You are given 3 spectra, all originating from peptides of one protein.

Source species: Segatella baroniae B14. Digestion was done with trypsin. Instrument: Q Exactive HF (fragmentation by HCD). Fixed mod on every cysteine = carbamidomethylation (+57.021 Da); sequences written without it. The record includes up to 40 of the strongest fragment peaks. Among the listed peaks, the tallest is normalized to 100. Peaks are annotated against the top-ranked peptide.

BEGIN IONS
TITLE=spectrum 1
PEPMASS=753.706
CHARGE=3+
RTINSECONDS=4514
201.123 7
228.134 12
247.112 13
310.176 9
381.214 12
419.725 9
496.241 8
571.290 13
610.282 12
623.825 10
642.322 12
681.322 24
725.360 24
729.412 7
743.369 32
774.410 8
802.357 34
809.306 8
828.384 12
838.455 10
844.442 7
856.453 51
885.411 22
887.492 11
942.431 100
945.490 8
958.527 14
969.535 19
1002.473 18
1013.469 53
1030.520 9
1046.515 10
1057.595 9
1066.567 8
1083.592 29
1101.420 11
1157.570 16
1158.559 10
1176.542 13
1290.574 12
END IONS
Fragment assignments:
ion	m/z
y2	310.176
y3	381.214
y4	496.241
y5	610.282
y6	681.322
y7	828.384
y8	885.411
y9	942.431
y10	1013.469
y11	1176.542
y12	1290.574
b5	571.290
b6	642.322
b7	743.369
b8	856.453
b9	969.535
b10	1083.592
b11^2	623.825
b7-18	725.360
b8-18^2	419.725
b10-17	1066.567
internal LN	228.134
Best hit: KNDNVATILNYAGGFANDAYK
Posterior probability: 99%

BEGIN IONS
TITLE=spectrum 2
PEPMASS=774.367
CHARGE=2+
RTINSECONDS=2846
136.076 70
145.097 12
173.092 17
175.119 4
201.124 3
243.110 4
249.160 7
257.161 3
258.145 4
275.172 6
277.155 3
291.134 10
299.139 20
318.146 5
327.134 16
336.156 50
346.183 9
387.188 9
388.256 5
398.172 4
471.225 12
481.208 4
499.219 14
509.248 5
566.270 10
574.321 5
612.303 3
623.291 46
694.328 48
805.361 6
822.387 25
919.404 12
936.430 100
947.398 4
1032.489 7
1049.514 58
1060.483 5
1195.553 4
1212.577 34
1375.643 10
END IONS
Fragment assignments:
ion	m/z
y1	175.119
y3	346.183
y4	509.248
y5	566.270
y6	623.291
y7	694.328
y8	822.387
y9	936.430
y10	1049.514
y11	1212.577
y12	1375.643
b2	173.092
b3	336.156
b4	499.219
b5	612.303
y8-17	805.361
y9-17	919.404
y10-17	1032.489
y11-17	1195.553
b3-18	318.146
b4-18	481.208
a2	145.097
a4	471.225
internal NQ	243.110
internal YI-28	249.160
internal YI	277.155
internal YY-28	299.139
internal YY	327.134
internal AYY	398.172
Y immonium	136.076
Best hit: TAYYINQAGGYGNR
Posterior probability: 99%

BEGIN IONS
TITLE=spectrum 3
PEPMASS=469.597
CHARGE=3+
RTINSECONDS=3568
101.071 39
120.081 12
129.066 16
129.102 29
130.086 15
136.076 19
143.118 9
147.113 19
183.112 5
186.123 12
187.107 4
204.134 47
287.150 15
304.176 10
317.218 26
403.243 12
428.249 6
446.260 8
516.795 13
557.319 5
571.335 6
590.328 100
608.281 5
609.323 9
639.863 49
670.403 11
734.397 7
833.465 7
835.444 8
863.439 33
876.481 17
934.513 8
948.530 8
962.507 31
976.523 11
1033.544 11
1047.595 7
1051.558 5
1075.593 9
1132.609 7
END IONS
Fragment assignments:
ion	m/z
y1	147.113
y2	204.134
y3	317.218
y4	446.260
y5	609.323
y8	876.481
y9^2	516.795
y10^2	590.328
y11^2	639.863
b2	129.066
y1-18	129.102
y1-17	130.086
y2-18	186.123
y2-17	187.107
y4-18	428.249
a2	101.071
internal FR	304.176
internal VFR	403.243
F immonium	120.081
Y immonium	136.076
Best hit: GAVFRPGLYELGK
Posterior probability: 99%

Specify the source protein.
Putative polysaccharide biosynthesis protein (PBR_2420, D8DUM1).

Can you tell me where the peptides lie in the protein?
KNDNVATILNYAGGFANDAYK (278-298), GAVFRPGLYELGK (349-361), TAYYINQAGGYGNR (673-686).

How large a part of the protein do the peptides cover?
Sequence coverage is 6% (48 of 750 residues).